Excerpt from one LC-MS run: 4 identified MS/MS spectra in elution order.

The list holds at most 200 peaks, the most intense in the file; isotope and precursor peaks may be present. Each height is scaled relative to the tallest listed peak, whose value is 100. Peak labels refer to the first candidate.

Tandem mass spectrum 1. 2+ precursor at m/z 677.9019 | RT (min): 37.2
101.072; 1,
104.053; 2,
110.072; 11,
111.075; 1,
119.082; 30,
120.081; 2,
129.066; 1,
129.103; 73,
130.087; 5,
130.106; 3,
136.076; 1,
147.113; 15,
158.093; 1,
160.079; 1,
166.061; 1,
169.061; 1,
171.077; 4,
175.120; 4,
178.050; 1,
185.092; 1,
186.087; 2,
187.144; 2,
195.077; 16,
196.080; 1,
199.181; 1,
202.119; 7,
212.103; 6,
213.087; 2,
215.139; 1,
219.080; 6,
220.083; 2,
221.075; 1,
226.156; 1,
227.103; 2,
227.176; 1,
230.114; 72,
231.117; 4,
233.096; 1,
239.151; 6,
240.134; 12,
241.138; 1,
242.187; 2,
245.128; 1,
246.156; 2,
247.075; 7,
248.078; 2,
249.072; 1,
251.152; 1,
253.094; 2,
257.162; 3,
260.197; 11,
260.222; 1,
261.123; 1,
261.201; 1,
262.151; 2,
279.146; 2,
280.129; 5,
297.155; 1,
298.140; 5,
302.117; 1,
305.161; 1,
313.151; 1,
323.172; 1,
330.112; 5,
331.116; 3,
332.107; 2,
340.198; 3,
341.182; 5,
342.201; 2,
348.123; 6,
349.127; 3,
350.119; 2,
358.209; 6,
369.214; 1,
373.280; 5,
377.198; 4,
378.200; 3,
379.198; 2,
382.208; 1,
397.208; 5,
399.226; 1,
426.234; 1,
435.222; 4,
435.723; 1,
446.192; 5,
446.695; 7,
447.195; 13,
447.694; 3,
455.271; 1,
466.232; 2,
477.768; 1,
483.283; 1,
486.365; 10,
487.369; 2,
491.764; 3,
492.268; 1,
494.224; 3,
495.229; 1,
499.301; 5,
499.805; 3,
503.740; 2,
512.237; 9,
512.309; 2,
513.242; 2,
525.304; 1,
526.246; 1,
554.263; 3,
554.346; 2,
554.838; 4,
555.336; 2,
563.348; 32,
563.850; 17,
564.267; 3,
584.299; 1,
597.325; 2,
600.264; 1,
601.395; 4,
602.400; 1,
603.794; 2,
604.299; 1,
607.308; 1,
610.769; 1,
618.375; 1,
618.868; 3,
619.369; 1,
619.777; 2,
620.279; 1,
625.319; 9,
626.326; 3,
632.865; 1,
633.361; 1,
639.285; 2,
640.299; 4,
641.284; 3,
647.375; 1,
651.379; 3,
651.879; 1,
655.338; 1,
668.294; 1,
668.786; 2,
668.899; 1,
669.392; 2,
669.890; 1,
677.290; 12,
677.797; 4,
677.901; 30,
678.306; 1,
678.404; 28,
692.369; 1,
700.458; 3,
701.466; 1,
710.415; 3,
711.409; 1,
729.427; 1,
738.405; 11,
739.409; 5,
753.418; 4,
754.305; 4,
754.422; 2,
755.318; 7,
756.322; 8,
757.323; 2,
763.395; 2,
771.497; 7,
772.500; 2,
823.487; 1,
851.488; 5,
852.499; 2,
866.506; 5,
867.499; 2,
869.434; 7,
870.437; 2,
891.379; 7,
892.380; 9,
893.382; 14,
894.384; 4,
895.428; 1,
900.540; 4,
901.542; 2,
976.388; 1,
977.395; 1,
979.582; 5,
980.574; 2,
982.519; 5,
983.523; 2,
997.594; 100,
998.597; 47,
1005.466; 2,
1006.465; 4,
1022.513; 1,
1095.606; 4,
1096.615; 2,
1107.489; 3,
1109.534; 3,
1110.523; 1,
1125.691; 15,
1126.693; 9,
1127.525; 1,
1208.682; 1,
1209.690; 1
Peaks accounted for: 101.072 = imm Q | 129.103 = y1-H2O | 130.087 = y1-NH3 | 130.106 = y1-H2O 13C | 147.113 = y1 | 199.181 = internal IL-CO | 202.119 = a2 | 212.103 = b2-H2O | 213.087 = b2-NH3 | 226.156 = internal KP | 227.103 = internal PE | 227.176 = internal IL | 230.114 = b2 | 231.117 = b2 13C | 242.187 = y2-H2O | 257.162 = internal QK | 260.197 = y2 | 261.201 = y2 13C | 280.129 = internal PEA-H2O | 298.140 = internal PEA | 340.198 = b3-H2O | 341.182 = b3-NH3 | 342.201 = internal DIL | 358.209 = b3 | 373.280 = y3 | 397.208 = internal PEAV | 399.226 = internal AVDI | 426.234 = internal KPEA | 435.222 = b8²⁺ | 435.723 = b8²⁺ 13C | 486.365 = y4 | 487.369 = y4 13C | 491.764 = b9²⁺ | 492.268 = b9²⁺ 13C | 499.301 = y9²⁺ | 499.805 = y9²⁺ 13C | 512.237 = internal PEAVD | 513.242 = internal PEAVD 13C | 554.346 = y10-H2O²⁺ | 554.838 = y10-NH3²⁺ | 555.336 = y10-NH3²⁺ 13C | 563.348 = y10²⁺ | 563.850 = y10²⁺ 13C | 584.299 = b5 | 601.395 = y5 | 602.400 = y5 13C | 618.375 = y11-H2O²⁺ | 618.868 = y11-NH3²⁺ | 619.369 = y11-NH3²⁺ 13C | 625.319 = internal PEAVDI | 626.326 = internal PEAVDI 13C | 655.338 = b6 | 668.899 = precursor-H2O²⁺ | 669.392 = precursor-NH3²⁺ | 669.890 = precursor-NH3²⁺ 13C | 677.901 = precursor²⁺ | 678.404 = precursor²⁺ 13C | 700.458 = y6 | 701.466 = y6 13C | 771.497 = y7 | 772.500 = y7 13C | 869.434 = b8 | 870.437 = b8 13C | 900.540 = y8 | 901.542 = y8 13C | 979.582 = y9-H2O | 980.574 = y9-H2O 13C | 982.519 = b9 | 983.523 = b9 13C | 997.594 = y9 | 998.597 = y9 13C | 1095.606 = b10 | 1096.615 = b10 13C | 1125.691 = y10 | 1126.693 = y10 13C | 1208.682 = b11 | 1209.690 = b11 13C
Sequence: TQKPEAVDILLK [99%]
Precursor error: +1.8 ppm
Cleavages seen: 10 of 11

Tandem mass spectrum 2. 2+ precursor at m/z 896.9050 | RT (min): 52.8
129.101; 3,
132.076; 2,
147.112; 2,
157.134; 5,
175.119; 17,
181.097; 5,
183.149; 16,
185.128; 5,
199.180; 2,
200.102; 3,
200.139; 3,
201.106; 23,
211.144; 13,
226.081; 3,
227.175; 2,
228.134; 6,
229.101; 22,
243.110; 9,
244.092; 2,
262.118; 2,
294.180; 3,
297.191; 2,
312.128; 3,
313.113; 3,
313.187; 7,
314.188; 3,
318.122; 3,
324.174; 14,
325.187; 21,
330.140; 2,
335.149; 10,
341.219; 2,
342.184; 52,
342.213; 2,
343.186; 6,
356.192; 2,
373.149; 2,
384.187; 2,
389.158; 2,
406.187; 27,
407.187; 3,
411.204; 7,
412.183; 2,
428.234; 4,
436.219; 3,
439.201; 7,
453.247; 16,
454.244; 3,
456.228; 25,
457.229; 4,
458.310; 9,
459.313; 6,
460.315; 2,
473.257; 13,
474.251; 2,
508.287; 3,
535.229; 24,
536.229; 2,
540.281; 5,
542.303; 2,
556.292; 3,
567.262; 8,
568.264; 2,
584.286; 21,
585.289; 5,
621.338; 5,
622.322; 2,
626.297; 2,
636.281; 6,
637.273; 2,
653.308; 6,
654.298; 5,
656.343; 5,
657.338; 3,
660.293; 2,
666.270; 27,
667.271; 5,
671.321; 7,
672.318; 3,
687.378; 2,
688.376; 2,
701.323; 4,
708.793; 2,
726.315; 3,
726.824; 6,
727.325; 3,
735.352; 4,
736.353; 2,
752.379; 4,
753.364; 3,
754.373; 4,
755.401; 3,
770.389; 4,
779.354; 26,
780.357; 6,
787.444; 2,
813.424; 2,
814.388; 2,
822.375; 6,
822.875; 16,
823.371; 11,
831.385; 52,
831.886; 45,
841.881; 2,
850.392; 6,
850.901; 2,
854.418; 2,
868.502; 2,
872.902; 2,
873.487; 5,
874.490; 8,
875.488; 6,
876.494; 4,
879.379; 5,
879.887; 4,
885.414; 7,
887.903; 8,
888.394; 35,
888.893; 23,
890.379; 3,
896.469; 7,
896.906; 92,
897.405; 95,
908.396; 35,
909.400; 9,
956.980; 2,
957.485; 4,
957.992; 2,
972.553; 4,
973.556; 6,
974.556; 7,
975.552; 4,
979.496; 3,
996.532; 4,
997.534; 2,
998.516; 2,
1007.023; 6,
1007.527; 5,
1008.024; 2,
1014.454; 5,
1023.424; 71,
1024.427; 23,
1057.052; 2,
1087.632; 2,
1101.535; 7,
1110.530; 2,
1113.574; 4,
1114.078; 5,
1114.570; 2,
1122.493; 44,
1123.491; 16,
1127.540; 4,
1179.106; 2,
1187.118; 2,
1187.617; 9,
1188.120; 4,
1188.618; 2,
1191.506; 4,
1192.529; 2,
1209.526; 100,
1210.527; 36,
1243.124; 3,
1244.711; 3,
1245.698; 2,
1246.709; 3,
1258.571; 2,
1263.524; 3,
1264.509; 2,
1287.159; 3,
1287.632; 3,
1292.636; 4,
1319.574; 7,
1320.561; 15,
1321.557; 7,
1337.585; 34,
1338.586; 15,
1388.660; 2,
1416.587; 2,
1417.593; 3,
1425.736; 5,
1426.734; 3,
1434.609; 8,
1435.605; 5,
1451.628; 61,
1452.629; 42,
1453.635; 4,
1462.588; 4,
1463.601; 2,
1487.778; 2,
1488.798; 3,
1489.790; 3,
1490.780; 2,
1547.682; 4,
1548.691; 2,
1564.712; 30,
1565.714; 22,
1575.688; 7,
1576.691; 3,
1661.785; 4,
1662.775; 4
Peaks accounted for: 175.119 = y1 | 183.149 = internal PL-CO | 200.139 = internal LN-CO | 201.106 = a2 | 211.144 = internal PL | 228.134 = internal LN | 229.101 = b2 | 243.110 = internal NQ | 312.128 = internal NQS-H2O | 318.122 = y2-NH3 | 324.174 = b3-H2O | 325.187 = internal PLN | 330.140 = internal NQS | 335.149 = y2 | 342.184 = b3 | 343.186 = b3 13C | 356.192 = internal LNQ | 389.158 = y3-NH3 | 406.187 = y3 | 407.187 = y3 13C | 428.234 = a4 | 439.201 = b4-NH3 | 453.247 = internal PLNQ | 454.244 = internal PLNQ 13C | 456.228 = b4 | 457.229 = internal VDEL | 535.229 = y4 | 536.229 = y4 13C | 540.281 = internal PLNQS | 556.292 = a5 | 567.262 = b5-NH3 | 568.264 = b5-NH3 13C | 584.286 = b5 | 585.289 = b5 13C | 653.308 = b6-H2O | 654.298 = b6-NH3 | 660.293 = y11-H2O²⁺ | 666.270 = y5 | 667.271 = y5 13C | 671.321 = b6 | 672.318 = b6 13C | 726.315 = y12²⁺ | 752.379 = b7-H2O | 753.364 = b7-NH3 | 770.389 = b7 | 779.354 = y6 | 780.357 = y6 13C | 822.375 = y14-H2O²⁺ | 822.875 = y14-NH3²⁺ | 823.371 = y14-NH3²⁺ 13C | 831.385 = y14²⁺ | 831.886 = y14²⁺ 13C | 885.414 = b8 | 887.903 = precursor-H2O²⁺ | 888.394 = precursor-NH3²⁺ | 888.893 = precursor-NH3²⁺ 13C | 890.379 = y7-H2O | 896.906 = precursor²⁺ | 897.405 = precursor²⁺ 13C | 908.396 = y7 | 909.400 = y7 13C | 1014.454 = b9 | 1023.424 = y8 | 1024.427 = y8 13C | 1122.493 = y9 | 1123.491 = y9 13C | 1127.540 = b10 | 1191.506 = y10-H2O | 1192.529 = y10-H2O 13C | 1209.526 = y10 | 1210.527 = y10 13C | 1258.571 = b11 | 1319.574 = y11-H2O | 1320.561 = y11-NH3 | 1321.557 = y11-NH3 13C | 1337.585 = y11 | 1338.586 = y11 13C | 1434.609 = y12-NH3 | 1435.605 = y12-NH3 13C | 1451.628 = y12 | 1452.629 = y12 13C | 1453.635 = y12 13C2 | 1547.682 = y13-NH3 | 1548.691 = y13-NH3 13C | 1564.712 = y13 | 1565.714 = y13 13C
Sequence: MPLNQSVDELMEAC(+57.02)R [99%]
Precursor error: +0.0 ppm
Cleavages seen: 14 of 14

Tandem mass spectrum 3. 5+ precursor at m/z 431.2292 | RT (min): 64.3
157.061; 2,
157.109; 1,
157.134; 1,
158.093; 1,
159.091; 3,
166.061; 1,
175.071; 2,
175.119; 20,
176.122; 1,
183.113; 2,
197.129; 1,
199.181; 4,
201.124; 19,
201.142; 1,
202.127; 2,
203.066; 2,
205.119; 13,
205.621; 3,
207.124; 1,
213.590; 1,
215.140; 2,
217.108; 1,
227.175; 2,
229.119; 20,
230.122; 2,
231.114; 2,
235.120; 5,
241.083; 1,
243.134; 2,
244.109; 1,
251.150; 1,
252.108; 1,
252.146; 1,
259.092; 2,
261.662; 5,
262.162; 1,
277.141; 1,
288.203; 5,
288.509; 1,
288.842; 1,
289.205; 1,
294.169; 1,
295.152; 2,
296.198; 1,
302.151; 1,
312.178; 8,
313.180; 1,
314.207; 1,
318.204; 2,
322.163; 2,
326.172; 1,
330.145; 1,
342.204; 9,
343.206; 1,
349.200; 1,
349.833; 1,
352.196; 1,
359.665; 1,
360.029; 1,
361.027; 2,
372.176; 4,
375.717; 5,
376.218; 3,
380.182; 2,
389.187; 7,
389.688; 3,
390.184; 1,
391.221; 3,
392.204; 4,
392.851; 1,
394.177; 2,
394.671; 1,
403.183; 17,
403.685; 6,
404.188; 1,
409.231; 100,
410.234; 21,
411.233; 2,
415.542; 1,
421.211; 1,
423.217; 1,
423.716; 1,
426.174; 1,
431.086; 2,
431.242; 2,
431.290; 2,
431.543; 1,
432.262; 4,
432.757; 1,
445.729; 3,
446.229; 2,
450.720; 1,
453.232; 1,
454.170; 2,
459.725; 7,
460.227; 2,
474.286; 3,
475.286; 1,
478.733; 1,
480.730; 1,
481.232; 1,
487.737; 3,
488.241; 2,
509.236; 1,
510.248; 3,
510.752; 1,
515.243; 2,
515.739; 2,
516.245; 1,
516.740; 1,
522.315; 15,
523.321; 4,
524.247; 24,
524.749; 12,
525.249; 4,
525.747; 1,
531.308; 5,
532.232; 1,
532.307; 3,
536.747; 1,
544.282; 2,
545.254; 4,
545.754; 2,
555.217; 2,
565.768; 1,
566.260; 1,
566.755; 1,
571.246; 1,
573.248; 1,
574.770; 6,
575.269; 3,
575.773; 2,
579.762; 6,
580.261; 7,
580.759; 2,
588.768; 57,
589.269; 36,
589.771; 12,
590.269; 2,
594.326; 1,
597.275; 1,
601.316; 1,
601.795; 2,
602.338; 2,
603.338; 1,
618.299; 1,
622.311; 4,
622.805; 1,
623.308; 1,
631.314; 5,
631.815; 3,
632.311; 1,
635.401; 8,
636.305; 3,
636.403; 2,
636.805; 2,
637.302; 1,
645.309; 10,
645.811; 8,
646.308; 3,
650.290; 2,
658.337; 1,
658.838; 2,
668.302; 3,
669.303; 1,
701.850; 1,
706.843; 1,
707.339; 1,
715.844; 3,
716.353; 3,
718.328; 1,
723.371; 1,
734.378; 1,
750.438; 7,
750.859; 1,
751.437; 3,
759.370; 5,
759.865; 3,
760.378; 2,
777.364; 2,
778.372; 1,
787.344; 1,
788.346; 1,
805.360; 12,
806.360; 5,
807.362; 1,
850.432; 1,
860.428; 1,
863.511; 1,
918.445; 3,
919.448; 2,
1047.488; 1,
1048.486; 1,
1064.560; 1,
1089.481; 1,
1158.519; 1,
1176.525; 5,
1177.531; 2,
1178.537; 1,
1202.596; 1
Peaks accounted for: 157.109 = y1-H2O | 158.093 = y1-NH3 | 175.071 = a2 | 175.119 = y1 | 176.122 = y1 13C | 197.129 = internal TL-H2O | 199.181 = internal IL-CO | 201.124 = internal LD-CO | 202.127 = internal LD-CO 13C | 203.066 = b2 | 205.119 = y3²⁺ | 205.621 = y3²⁺ 13C | 207.124 = internal PH-CO | 215.140 = internal TL | 227.175 = internal IL | 229.119 = internal LD | 230.122 = internal LD 13C | 235.120 = internal PH | 241.083 = internal EE-H2O | 243.134 = internal IE | 251.150 = internal LH | 252.108 = internal NH | 259.092 = internal EE | 261.662 = y4²⁺ | 262.162 = y4²⁺ 13C | 288.509 = y7³⁺ | 294.169 = y2-H2O | 295.152 = y2-NH3 | 312.178 = y2 | 313.180 = y2 13C | 318.204 = y5²⁺ | 342.204 = internal ILD | 343.206 = internal ILD 13C | 349.833 = b9³⁺ | 352.196 = internal HTL | 372.176 = internal IEE | 375.717 = y6²⁺ | 376.218 = y6²⁺ 13C | 391.221 = y3-H2O | 392.204 = y3-NH3 | 392.851 = b10³⁺ | 394.177 = b7-H2O²⁺ | 394.671 = b7-NH3²⁺ | 403.183 = b7²⁺ | 403.685 = b7²⁺ 13C | 404.188 = b7²⁺ 13C2 | 409.231 = y3 | 410.234 = y3 13C | 411.233 = y3 13C2 | 426.174 = a4 | 450.720 = b8-H2O²⁺ | 454.170 = b4 | 459.725 = b8²⁺ | 460.227 = b8²⁺ 13C | 509.236 = internal HIEE | 515.243 = b9-H2O²⁺ | 515.739 = b9-NH3²⁺ | 516.245 = b9-NH3²⁺ 13C | 516.740 = b9-NH3²⁺ 13C2 | 522.315 = y4 | 523.321 = y4 13C | 524.247 = b9²⁺ | 524.749 = b9²⁺ 13C | 525.249 = b9²⁺ 13C2 | 525.747 = b9²⁺ 13C3 | 555.217 = b5 | 579.762 = b10-H2O²⁺ | 580.261 = b10-NH3²⁺ | 580.759 = b10-NH3²⁺ 13C | 588.768 = b10²⁺ | 589.269 = b10²⁺ 13C | 589.771 = b10²⁺ 13C2 | 590.269 = b10²⁺ 13C3 | 635.401 = y5 | 636.305 = b11-H2O²⁺ | 636.403 = y5 13C | 636.805 = b11-H2O²⁺ 13C | 637.302 = b11-H2O²⁺ 13C2 | 645.309 = b11²⁺ | 645.811 = b11²⁺ 13C | 646.308 = b11²⁺ 13C2 | 650.290 = b6-H2O | 668.302 = b6 | 669.303 = b6 13C | 701.850 = b12²⁺ | 750.859 = b13-NH3²⁺ | 759.370 = b13²⁺ | 759.865 = b13²⁺ 13C | 760.378 = b13²⁺ 13C2 | 777.364 = a7 | 778.372 = a7 13C | 787.344 = b7-H2O | 805.360 = b7 | 806.360 = b7 13C | 807.362 = b7 13C2 | 863.511 = y7 | 918.445 = b8 | 919.448 = b8 13C | 1047.488 = b9 | 1048.486 = b9 13C | 1158.519 = b10-H2O | 1176.525 = b10 | 1177.531 = b10 13C | 1178.537 = b10 13C2
Sequence: SDNHTLHIEEILDLLPHR [99%]
Precursor error: +1.1 ppm
Cleavages seen: 15 of 17

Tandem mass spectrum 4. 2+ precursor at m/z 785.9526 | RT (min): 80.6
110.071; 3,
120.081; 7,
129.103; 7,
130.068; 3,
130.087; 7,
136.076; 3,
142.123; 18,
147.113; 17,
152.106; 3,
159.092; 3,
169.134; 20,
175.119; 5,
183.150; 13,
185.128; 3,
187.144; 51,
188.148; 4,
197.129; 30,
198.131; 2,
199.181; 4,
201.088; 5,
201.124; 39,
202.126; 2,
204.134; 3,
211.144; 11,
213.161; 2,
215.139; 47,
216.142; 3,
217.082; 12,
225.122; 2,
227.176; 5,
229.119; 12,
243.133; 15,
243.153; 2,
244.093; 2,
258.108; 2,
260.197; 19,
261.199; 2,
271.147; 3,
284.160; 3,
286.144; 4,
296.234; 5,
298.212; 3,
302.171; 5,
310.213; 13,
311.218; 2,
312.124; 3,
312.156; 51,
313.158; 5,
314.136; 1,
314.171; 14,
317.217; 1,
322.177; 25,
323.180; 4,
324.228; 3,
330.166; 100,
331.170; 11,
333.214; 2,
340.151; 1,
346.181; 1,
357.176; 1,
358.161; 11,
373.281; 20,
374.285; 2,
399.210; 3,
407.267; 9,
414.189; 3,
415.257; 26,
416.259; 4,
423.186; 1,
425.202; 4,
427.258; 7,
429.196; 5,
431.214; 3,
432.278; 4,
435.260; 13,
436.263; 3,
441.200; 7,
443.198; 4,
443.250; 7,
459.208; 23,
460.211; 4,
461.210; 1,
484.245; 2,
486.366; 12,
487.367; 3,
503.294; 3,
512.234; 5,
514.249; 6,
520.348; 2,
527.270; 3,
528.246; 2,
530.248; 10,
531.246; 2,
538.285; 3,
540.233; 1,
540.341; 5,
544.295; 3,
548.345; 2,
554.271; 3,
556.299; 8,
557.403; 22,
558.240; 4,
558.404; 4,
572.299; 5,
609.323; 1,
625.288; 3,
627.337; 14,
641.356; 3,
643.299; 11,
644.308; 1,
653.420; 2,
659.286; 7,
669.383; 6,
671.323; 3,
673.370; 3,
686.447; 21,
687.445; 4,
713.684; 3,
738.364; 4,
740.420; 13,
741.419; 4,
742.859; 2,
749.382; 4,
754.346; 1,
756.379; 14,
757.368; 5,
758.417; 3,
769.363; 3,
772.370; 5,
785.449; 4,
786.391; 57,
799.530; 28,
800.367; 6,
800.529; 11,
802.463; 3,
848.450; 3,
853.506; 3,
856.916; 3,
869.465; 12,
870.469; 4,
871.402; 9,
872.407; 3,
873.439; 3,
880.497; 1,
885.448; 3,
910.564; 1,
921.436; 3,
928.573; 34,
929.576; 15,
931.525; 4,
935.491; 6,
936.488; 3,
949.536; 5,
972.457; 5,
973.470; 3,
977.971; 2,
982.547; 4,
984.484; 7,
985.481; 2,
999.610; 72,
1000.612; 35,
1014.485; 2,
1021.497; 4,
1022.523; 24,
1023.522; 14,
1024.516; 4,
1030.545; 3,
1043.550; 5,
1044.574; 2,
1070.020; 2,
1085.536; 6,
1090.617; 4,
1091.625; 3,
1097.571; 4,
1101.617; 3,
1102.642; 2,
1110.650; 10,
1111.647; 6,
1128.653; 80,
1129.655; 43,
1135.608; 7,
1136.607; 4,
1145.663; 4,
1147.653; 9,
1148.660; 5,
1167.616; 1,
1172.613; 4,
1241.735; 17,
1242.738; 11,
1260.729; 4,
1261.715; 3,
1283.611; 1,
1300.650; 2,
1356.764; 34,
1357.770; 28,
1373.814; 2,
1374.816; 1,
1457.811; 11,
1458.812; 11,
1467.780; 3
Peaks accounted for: 129.103 = y1-H2O | 130.087 = y1-NH3 | 147.113 = y1 | 185.128 = internal AL | 187.144 = a2 | 188.148 = a2 13C | 197.129 = b2-H2O | 198.131 = b2-H2O 13C | 199.181 = internal LL-CO | 201.088 = internal EA | 201.124 = internal DI-CO | 202.126 = internal DI-CO 13C | 215.139 = b2 | 216.142 = b2 13C | 217.082 = internal TD | 225.122 = internal IE-H2O | 227.176 = internal LL | 229.119 = internal DI | 243.133 = internal IE | 260.197 = y2 | 261.199 = y2 13C | 298.212 = internal ALL | 302.171 = a3 | 312.156 = b3-H2O | 313.158 = b3-H2O 13C | 314.171 = internal IEA | 330.166 = b3 | 331.170 = b3 13C | 340.151 = internal DIE-H2O | 358.161 = internal DIE | 373.281 = y3 | 374.285 = y3 13C | 415.257 = a4 | 416.259 = a4 13C | 427.258 = internal LEAL | 429.196 = internal DIEA | 443.250 = b4 | 459.208 = internal TDIE | 460.211 = internal TDIE 13C | 461.210 = internal TDIE 13C2 | 486.366 = y4 | 487.367 = y4 13C | 544.295 = a5 | 557.403 = y5 | 558.404 = y5 13C | 572.299 = b5 | 686.447 = y6 | 687.445 = y6 13C | 772.370 = b7 | 799.530 = y7 | 800.529 = y7 13C | 910.564 = y8-H2O | 928.573 = y8 | 929.576 = y8 13C | 999.610 = y9 | 1000.612 = y9 13C | 1085.536 = b10 | 1110.650 = y10-H2O | 1111.647 = y10-H2O 13C | 1128.653 = y10 | 1129.655 = y10 13C | 1241.735 = y11 | 1242.738 = y11 13C | 1356.764 = y12 | 1357.770 = y12 13C | 1457.811 = y13 | 1458.812 = y13 13C
Sequence: ITDIEAELEALLLK [99%]
Precursor error: +2.6 ppm
Cleavages seen: 13 of 13

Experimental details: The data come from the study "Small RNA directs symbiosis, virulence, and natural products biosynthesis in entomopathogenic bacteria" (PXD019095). Sample source (organism): Photorhabdus laumondii. Proteolytic enzyme: trypsin. Spectra from Q Exactive.